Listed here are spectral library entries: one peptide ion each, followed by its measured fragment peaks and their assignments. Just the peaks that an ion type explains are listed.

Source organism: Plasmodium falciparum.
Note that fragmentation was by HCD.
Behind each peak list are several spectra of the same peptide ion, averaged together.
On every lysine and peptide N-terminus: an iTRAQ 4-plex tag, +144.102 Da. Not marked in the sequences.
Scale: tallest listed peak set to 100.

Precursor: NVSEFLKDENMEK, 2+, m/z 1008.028
145.108 [41] = cleaved tag
259.153 [52] = b1
291.216 [100] = y1
330.226 [15] = a2
358.222 [26] = b2
388.232 [6] = int(KD)
402.249 [14] = y2-H2O
420.259 [26] = y2
427.245 [14] = b3-H2O
445.254 [16] = b3
546.303 [9] = a4
551.301 [16] = y3
556.286 [12] = b4-H2O
574.297 [42] = b4
665.344 [25] = y4
693.373 [10] = a5
721.367 [37] = b5
732.884 [7] = b10 2+
776.375 [8] = y5-H2O
794.387 [37] = y5
829.422 [9] = y11 2+
834.455 [14] = b6
835.447 [6] = b6 isotope
891.398 [7] = y6-H2O
909.412 [37] = y6
999.030 [15] = parent-H2O 2+
999.522 [24] = parent-NH3 2+
1106.646 [15] = b7
1181.609 [27] = y7
1221.676 [22] = b8
1294.698 [12] = y8
1441.769 [11] = y9
1657.833 [7] = y11
Conf.: 99%

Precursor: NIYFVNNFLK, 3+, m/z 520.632
136.076 [22] = Y immonium
145.108 [14] = cleaved tag
214.119 [3] = int(VN)
229.094 [6] = int(NN)
231.158 [2] = a1
234.124 [5] = int(NF-CO)
259.153 [35] = b1
262.119 [2] = int(NF)
283.144 [2] = int(YF-CO)
291.216 [100] = y1
311.138 [2] = int(YF)
344.243 [11] = a2
372.238 [48] = b2
376.163 [2] = int(NNF)
404.300 [63] = y2
507.307 [18] = a3
535.302 [55] = b3
551.370 [11] = y3
648.387 [3] = y4-NH3
654.376 [11] = a4
665.413 [4] = y4
682.371 [29] = b4
762.430 [5] = y5-NH3
779.459 [3] = y5
781.440 [5] = b5
895.484 [3] = b6
Conf.: 99%

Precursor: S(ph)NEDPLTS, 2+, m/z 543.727
102.055 [2] = E immonium
106.050 [9] = y1
145.108 [3] = cleaved tag
183.150 [9] = int(PL-CO)
189.088 [28] = y2-H2O
207.098 [32] = y2
211.145 [5] = int(PL)
215.140 [6] = int(LT)
294.182 [6] = int(PLT-H2O)
302.172 [15] = y3-H2O
312.109 [5] = b1
312.193 [12] = int(PLT)
328.176 [7] = b2-H3PO4
399.225 [25] = y4-H2O
426.152 [2] = b2
457.219 [7] = b3-H3PO4
494.741 [4] = parent-H3PO4 2+
527.201 [3] = a3
555.194 [12] = b3
572.246 [50] = b4-H3PO4
652.213 [10] = b4-H2O
653.203 [3] = b4-NH3
669.300 [11] = b5-H3PO4
670.223 [100] = b4
767.277 [17] = b5
782.384 [8] = b6-H3PO4
852.366 [6] = a6
880.361 [6] = b6
Conf.: 99%

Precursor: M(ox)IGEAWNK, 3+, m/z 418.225
145.108 [15] = cleaved tag
159.092 [100] = W immonium
187.072 [2] = int(GE)
264.150 [2] = a1
287.659 [3] = y3-NH3 2+
291.215 [32] = y1
292.145 [24] = b1
341.230 [4] = b2-CH4SO
377.234 [3] = a2
387.249 [1] = y2-H2O
388.231 [19] = y2-NH3
398.252 [8] = b3-CH4SO
405.229 [6] = b2
405.257 [40] = y2
462.250 [9] = b3
527.295 [18] = b4-CH4SO
563.298 [5] = a4
574.312 [2] = y3-NH3
591.293 [20] = b4
591.338 [2] = y3
598.332 [6] = b5-CH4SO
662.329 [4] = b5
Conf.: 99%

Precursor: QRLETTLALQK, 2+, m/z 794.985
145.108 [12] = cleaved tag
273.168 [5] = b1
291.215 [62] = y1
401.264 [14] = y2-H2O
402.247 [22] = y2-NH3
412.243 [7] = b2-NH3
419.274 [29] = y2
429.271 [10] = b2
437.249 [4] = b6 2+
484.787 [4] = b7-H2O 2+
493.792 [8] = b7 2+
529.311 [22] = b8 2+
532.358 [22] = y3
603.396 [19] = y4
649.883 [7] = b10 2+
654.372 [6] = b4-NH3
671.397 [12] = b4
716.482 [7] = y5
785.983 [25] = parent-H2O 2+
786.475 [100] = parent-NH3 2+
817.526 [7] = y6
873.493 [6] = b6
918.576 [12] = y7
958.583 [5] = a7
969.548 [4] = b7-NH3
986.580 [12] = b7
1029.621 [9] = a8
1040.590 [7] = b8-NH3
1047.614 [6] = y8
1057.614 [27] = b8
1142.703 [16] = y9-H2O
1160.705 [8] = y9
1170.699 [24] = b9
1270.762 [10] = a10
1298.761 [23] = b10
Conf.: 99%